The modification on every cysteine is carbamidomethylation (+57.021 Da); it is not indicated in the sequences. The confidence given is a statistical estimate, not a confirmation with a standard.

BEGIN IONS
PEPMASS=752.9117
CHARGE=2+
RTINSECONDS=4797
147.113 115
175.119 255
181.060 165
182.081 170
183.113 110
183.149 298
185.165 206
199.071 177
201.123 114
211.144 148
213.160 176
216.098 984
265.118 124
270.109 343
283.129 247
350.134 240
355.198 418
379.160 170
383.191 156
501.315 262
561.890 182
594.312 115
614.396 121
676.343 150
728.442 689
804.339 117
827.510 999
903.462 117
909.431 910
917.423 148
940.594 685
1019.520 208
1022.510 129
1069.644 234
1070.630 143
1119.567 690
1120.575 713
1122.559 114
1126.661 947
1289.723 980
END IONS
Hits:
* SQYGEIVNINLVR, 0.99
Molecular formula: C66H109N19O21
Monoisotopic mass: 1503.8045 Da
Precursor error: +2.9 ppm
Matched intensity: 54%
Cleavages seen: 9 of 12
Precursor neutral mass: 1503.809 Da
Order not fixed by the main ion series: S1-Q2, N10-V12
Fragment matches: 175.119 y1, 185.165 int(IV-CO), 199.071 b2-NH3, 213.160 int(IV), 216.098 b2, 350.134 int(YGE), 379.160 b3, 501.315 y4, 614.396 y5, 728.442 y6, 827.510 y7, 940.594 y8, 1069.644 y9, 1126.661 y10, 1289.723 y11

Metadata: This sample is of Homo sapiens origin. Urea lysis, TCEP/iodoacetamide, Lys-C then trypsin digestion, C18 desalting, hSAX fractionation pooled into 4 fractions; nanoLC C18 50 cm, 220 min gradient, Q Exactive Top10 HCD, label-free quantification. Experimental condition: strain: NB4; material: cells; medium: RPMI-1640; method: label-free nanoLC-MS/MS, Q Exactive, Top10 HCD. Acquired with HCD fragmentation.